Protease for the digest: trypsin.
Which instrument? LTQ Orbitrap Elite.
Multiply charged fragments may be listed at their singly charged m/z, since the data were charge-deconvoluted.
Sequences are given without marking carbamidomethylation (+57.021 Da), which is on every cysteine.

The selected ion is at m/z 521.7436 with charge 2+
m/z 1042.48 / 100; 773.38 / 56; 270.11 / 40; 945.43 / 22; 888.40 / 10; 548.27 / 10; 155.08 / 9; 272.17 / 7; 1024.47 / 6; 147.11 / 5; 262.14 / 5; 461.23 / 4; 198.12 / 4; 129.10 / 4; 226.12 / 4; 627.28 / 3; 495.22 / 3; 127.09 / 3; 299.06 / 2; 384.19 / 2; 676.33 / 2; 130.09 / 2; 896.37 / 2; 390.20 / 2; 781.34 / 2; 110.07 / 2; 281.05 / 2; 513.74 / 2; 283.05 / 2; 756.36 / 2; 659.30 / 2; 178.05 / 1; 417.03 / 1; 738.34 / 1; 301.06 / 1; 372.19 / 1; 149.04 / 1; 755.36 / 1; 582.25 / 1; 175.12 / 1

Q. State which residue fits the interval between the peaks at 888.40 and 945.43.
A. A residue mass of 57.02, that of glycine (G), matches the observed gap of 57.03.

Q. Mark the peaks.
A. 147.11: y1, 262.14: y2, 390.20: y3, 461.23: y4, 548.27: y5, 676.33: y6, 773.38: y7, 888.40: y8, 945.43: y9, 155.08: b2, 270.11: b3, 495.22: b5, 582.25: b6, 781.34: b8, 896.37: b9, 129.10: y1-H2O, 130.09: y1-NH3, 372.19: y3-H2O, 659.30: y6-NH3, 127.09: a2, 1042.48: precursor, 198.12: int. PQ-CO, 226.12: int. PQ, 384.19: int. PQSA, 627.28: int. PQSAQD

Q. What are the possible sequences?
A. PGDPQSAQDK (near certain, 99%)

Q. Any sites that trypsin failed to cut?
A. Zero missed sites.